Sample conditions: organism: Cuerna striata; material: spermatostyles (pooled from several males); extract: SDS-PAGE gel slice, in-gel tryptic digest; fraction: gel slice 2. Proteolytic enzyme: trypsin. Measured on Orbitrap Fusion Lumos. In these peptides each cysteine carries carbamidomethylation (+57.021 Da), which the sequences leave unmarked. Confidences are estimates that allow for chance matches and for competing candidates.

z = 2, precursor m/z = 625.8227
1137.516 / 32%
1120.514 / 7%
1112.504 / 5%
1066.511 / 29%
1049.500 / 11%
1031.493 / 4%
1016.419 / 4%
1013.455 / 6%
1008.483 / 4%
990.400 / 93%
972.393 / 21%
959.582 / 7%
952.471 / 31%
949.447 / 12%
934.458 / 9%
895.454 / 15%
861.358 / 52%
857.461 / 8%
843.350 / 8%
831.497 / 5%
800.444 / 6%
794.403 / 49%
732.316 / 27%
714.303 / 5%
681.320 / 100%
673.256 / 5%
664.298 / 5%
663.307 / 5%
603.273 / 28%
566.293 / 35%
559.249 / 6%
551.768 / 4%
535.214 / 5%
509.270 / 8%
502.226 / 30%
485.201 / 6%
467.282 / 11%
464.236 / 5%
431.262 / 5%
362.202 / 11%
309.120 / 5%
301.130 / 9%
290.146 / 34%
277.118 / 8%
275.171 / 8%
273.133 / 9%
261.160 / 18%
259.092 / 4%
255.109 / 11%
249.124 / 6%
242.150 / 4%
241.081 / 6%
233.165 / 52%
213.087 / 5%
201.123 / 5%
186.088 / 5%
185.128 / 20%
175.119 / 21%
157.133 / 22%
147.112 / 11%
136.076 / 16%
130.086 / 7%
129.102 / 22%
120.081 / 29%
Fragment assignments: 120.081 (F immonium), 129.102 (y1-H2O), 130.086 (y1-NH3), 147.112 (y1), 157.133 (a2), 185.128 (b2), 201.123 (y2-NH3), 275.171 (y3), 362.202 (y4), 509.270 (y5), 566.293 (y6), 663.307 (y7-H2O), 664.298 (y7-NH3), 681.320 (y7), 794.403 (y8), 895.454 (y9), 934.458 (y10-H2O), 952.471 (y10), 1066.511 (y11)
Peptide: IANGTIN[Deamidated]GFSGAK
Match probability: 0.99
Precursor mass error: +0.5 ppm; Intensity explained: 40%; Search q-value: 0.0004; Precursor neutral mass: 1249.631 Da; Order not fixed by the main ion series: I1-A2, G11-A12